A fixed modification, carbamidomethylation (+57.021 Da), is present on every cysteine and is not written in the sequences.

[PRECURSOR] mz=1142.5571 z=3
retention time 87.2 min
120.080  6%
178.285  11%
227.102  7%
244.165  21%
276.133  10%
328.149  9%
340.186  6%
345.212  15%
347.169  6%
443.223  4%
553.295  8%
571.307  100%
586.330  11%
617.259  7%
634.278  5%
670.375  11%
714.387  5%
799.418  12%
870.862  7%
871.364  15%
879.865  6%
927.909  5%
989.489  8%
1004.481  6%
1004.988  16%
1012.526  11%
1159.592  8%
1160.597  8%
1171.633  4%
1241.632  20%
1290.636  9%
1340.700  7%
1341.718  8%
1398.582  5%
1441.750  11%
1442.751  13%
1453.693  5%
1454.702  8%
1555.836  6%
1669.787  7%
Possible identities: {"FQAEASEKDSSSMMQTLLTVTQNVEVPETPK": "strong, 90%"}
Error: +3.4 ppm | Share of listed intensity explained: 67% | Cleavages seen: 14 of 30 | From protein: Melanoma-associated antigen D2 (MAGED2, Q9UNF1) | Residues: 14-44 | Protein's organism: Homo sapiens
Assignments:
  120.080 Imm-F
  227.102 internal PE
  244.165 y2
  276.133 b2
  328.149 internal PET
  345.212 y3
  347.169 b3
  443.223 internal VTQN
  553.295 y5-H2O
  571.307 y5
  617.259 b6-NH3
  634.278 b6
  670.375 y6
  799.418 y7
  870.862 b16-H2O²⁺
  879.865 b16²⁺
  1012.526 y9
  1241.632 y11
  1340.700 y12
  1398.582 b13
  1441.750 y13
  1442.751 y13 13C

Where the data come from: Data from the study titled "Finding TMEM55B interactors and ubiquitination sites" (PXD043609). Taxonomy: Homo sapiens. Protein cleavage by trypsin. MS2 spectra: HCD, acquired on Orbitrap Fusion Lumos.